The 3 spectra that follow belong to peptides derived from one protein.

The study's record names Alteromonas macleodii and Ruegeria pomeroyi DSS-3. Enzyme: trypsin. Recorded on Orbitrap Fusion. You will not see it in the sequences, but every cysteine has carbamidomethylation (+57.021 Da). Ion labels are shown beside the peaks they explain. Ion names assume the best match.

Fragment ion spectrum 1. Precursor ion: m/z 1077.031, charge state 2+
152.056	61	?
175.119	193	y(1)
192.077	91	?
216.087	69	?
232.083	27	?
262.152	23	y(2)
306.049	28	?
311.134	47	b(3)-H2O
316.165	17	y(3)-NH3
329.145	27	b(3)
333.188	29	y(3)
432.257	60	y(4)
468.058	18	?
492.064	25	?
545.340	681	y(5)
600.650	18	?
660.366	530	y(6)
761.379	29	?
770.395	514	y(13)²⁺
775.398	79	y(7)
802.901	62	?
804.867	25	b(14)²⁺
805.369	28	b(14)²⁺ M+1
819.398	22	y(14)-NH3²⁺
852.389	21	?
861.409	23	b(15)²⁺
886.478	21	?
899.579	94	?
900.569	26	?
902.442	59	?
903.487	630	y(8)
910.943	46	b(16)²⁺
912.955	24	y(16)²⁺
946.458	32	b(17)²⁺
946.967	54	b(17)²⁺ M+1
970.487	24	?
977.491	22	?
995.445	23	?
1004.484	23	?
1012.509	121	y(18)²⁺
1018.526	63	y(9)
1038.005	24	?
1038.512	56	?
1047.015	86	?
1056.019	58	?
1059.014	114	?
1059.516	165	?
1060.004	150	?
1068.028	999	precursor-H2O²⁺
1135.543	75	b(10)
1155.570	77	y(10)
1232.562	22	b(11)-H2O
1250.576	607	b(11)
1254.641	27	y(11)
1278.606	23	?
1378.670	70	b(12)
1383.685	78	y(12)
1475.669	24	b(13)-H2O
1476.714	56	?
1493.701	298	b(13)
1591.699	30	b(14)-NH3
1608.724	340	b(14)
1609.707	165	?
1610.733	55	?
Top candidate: EAQLGDREVHDKDDLVASR, 0.99

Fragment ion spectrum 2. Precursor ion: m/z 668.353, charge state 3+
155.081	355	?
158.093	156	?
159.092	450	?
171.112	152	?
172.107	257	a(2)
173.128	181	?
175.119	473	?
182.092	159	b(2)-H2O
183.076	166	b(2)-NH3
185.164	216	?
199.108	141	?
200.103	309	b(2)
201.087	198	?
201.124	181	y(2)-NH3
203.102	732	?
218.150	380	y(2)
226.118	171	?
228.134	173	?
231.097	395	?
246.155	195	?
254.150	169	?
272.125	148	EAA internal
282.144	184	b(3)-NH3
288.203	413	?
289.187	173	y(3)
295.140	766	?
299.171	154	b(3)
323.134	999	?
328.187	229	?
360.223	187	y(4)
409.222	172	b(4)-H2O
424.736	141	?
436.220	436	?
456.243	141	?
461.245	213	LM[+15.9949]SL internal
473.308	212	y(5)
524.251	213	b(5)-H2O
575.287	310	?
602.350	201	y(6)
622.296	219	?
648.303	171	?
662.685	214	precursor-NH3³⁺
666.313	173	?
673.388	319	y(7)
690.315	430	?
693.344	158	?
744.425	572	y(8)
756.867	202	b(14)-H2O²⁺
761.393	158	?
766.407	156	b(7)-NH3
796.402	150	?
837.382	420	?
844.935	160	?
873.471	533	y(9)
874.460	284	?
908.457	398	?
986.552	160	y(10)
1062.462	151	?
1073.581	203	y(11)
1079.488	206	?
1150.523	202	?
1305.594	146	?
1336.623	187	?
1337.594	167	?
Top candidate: QAVQDKLM[+15.9949]SLEAAELAAAK, 0.99

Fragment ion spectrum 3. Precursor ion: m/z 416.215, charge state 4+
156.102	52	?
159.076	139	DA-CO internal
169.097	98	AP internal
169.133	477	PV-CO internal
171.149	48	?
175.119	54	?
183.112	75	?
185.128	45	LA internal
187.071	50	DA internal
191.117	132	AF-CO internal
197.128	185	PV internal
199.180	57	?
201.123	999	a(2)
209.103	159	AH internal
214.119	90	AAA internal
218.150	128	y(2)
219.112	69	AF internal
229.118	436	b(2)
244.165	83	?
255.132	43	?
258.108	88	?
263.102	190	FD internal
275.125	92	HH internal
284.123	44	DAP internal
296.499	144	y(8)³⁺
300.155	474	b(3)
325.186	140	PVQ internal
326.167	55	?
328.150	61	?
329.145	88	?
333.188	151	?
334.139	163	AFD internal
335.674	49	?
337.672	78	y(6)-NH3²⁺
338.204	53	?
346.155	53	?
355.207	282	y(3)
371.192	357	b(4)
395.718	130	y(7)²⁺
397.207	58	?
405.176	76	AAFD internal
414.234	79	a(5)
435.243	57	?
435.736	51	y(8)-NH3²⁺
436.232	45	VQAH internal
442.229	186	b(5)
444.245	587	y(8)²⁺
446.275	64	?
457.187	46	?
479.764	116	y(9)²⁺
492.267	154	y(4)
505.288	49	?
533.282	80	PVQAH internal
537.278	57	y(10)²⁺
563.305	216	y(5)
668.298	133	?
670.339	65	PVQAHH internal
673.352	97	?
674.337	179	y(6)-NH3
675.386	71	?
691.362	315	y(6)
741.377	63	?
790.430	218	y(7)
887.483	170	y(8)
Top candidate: DLAAAFDAPVQAHHAK, 0.99

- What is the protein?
  Transcription elongation factor (SPO3133, Q5LNS0, Ruegeria pomeroyi).

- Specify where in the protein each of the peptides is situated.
  QAVQDKLMSLEAAELAAAK (9-27), EAQLGDREVHDKDDLVASR (36-54), DLAAAFDAPVQAHHAK (58-73).

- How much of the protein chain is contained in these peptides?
  Coverage = 54/152 residues = 36%.